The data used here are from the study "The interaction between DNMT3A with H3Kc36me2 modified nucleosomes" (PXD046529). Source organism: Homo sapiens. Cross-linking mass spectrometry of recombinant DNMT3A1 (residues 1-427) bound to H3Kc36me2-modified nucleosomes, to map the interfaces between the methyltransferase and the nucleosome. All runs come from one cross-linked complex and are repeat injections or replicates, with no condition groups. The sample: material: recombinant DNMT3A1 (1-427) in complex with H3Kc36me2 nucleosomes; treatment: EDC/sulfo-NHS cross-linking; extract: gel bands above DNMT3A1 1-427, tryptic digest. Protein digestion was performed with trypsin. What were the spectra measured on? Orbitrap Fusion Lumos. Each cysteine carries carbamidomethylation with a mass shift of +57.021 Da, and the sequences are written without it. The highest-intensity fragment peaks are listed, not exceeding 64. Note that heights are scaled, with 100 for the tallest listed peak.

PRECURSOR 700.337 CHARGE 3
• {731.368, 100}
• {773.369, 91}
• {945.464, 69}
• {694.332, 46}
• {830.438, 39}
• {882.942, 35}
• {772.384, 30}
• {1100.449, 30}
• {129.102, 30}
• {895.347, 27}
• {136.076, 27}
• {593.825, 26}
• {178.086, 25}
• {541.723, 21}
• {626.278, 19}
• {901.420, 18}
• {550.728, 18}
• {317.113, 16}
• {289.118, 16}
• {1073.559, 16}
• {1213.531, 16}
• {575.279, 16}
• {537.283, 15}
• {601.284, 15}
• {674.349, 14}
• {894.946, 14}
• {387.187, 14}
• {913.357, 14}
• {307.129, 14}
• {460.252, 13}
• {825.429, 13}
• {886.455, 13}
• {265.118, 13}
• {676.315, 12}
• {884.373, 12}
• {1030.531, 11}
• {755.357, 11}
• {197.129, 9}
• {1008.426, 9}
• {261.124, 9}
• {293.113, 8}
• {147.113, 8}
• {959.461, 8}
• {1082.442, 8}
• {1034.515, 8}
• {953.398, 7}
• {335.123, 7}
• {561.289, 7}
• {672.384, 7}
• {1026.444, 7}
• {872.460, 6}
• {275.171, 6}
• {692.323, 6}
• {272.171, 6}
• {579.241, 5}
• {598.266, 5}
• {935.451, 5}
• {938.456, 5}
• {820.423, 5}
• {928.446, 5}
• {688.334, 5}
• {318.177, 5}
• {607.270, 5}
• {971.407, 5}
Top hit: (+43.01)-YENGKYDIKDVGVDNAGAK (confidence 0.45); else YENGK(+43.01)YDIKDVGVDNAGAK (confidence 0.15)
These differ only in where the modification sits.
Assigned peaks under the best match: y1-H2O (129.102); immonium Y (136.076); y1 (147.113); y3 (275.171); y5 (460.252); y11++ (537.283); y6 (575.279); y12++ (593.825); y7 (674.349); b11-NH3++ (676.315); precursor-H2O+++ (694.332); y8 (731.368); y16++ (825.429); y9 (830.438); y18-NH3++ (938.456); y10 (945.464); b8 (1026.444); y11 (1073.559)